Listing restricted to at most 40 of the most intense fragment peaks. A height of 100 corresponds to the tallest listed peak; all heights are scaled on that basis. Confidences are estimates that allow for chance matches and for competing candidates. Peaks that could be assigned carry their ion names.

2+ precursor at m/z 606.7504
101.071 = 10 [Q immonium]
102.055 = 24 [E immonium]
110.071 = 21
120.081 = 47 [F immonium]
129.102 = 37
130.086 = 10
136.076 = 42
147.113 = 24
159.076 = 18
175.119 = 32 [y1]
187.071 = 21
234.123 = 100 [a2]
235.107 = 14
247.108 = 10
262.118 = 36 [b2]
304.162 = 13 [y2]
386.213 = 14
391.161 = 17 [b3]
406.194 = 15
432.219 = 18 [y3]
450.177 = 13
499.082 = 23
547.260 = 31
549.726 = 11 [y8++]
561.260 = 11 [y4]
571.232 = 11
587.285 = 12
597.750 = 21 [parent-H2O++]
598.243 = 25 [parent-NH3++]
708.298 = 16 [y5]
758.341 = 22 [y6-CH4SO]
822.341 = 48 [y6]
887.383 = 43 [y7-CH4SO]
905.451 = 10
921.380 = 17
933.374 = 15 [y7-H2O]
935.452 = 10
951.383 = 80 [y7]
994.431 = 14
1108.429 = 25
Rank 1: NFENM[Oxidation]EQER
Reliability: confident
Alternative assignments: -
Modified residues: oxidation on M5
Precursor mass error: -1.2 ppm
Intensity explained: 60%
Bonds covered: 8 of 8
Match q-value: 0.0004
Stretches of unproven order: none

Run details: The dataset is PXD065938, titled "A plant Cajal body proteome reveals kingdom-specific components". The specimen is from Nicotiana benthamiana. Conditions of this sample: material: leaf nuclear fractions and isolated Cajal bodies; extract: fluorescence-activated sorted nuclei and particles, crosslink reversed; method: label-free, Orbitrap Exploris 480, top20 HCD; pooled peak list. Protease: trypsin. Peaks come from MaxQuant's processed lists, in which most multiply charged fragments are given as 1+.